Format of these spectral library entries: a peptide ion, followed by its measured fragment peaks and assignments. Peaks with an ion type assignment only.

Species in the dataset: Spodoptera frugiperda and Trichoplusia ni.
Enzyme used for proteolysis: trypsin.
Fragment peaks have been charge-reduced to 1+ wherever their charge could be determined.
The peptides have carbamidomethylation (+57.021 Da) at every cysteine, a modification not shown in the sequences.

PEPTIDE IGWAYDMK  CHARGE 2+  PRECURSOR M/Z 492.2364
129.102	39	y(1)-H2O
130.086	16	y(1)-NH3
136.076	14	Y immonium
143.118	15	a(2)
147.113	41	y(1)
159.092	100	W immonium
171.113	20	b(2)
207.112	7	int. AY-CO
216.113	12	int. GW-CO
230.130	7	int. WA-CO
235.107	9	int. AY
244.109	32	int. GW
258.124	13	int. WA
260.143	9	y(2)-H2O
278.153	83	y(2)
279.098	12	int. YD
315.145	26	int. GWA
350.134	38	int. AYD
393.180	31	y(3)
536.213	7	int. WAYD
556.243	31	y(4)
627.280	40	y(5)
813.357	14	y(6)
870.379	40	y(7)
Probability correct: 99%

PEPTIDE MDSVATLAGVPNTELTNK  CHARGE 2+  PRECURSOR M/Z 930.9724
129.102	10	y(1)-H2O
159.113	11	int. SV-CO
187.108	11	int. SV
212.103	15	int. PN
247.075	25	b(2)
258.145	8	int. SVA
261.156	13	y(2)
268.165	13	int. ATL-H2O
284.124	16	int. DSV-H2O
286.176	7	int. ATL
302.134	12	int. DSV
313.150	17	int. PNT
316.096	38	b(3)-H2O
334.106	30	b(3)
362.203	21	y(3)
373.172	12	int. DSVA
415.164	13	b(4)-H2O
442.194	30	int. PNTE
475.288	23	y(4)
555.278	18	int. PNTEL
656.324	10	int. PNTELT
705.377	9	y(6)
899.450	17	y(8)-NH3
916.473	100	y(8)
1015.540	8	y(9)
1072.563	31	y(10)
1143.600	29	y(11)
1256.683	9	y(12)
1357.732	8	y(13)
Probability correct: 99%

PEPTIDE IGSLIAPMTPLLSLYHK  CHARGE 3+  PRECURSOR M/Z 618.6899
110.071	46	H immonium
129.102	27	y(1)-H2O
130.086	18	y(1)-NH3
136.076	29	Y immonium
143.118	17	a(2)
147.113	28	y(1)
153.102	16	b(2)-H2O
169.097	13	int. AP
171.113	43	b(2)
173.128	37	int. SL-CO
183.149	27	int. PL-CO
201.105	24	int. PM-CO
201.123	78	int. SL
211.144	23	int. PL
229.100	33	int. PM
240.134	50	b(3)-H2O
258.144	48	b(3)
266.161	21	y(2)-H2O
284.171	30	y(2)
330.147	35	int. PMT
343.233	16	a(4)
353.217	15	b(4)-H2O
371.229	15	b(4)
447.236	14	y(3)
647.351	30	y(5)
760.433	28	y(6)
873.520	15	y(7)
970.572	100	y(8)
1071.616	18	y(9)
1299.718	20	y(11)
Probability correct: 99%

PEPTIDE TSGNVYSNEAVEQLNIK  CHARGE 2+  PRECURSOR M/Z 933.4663
129.102	24	y(1)-H2O
136.076	34	Y immonium
147.113	41	y(1)
161.092	24	a(2)
172.072	31	int. GN
189.087	58	b(2)
200.139	25	int. LN-CO
228.098	25	b(3)-H2O
228.134	30	int. LN
259.104	37	int. SGN
271.139	50	int. GNV
315.129	49	int. NEA
360.151	94	b(4)
374.240	54	y(3)
414.199	46	int. NEAV
431.225	39	a(5)
442.195	38	b(5)-NH3
459.221	59	b(5)
487.324	51	y(4)
615.384	44	y(5)
744.426	69	y(6)
843.497	36	y(7)
914.533	56	y(8)
1043.579	23	y(9)
1157.618	35	y(10)
1244.649	94	y(11)
1407.711	100	y(12)
Probability correct: 99%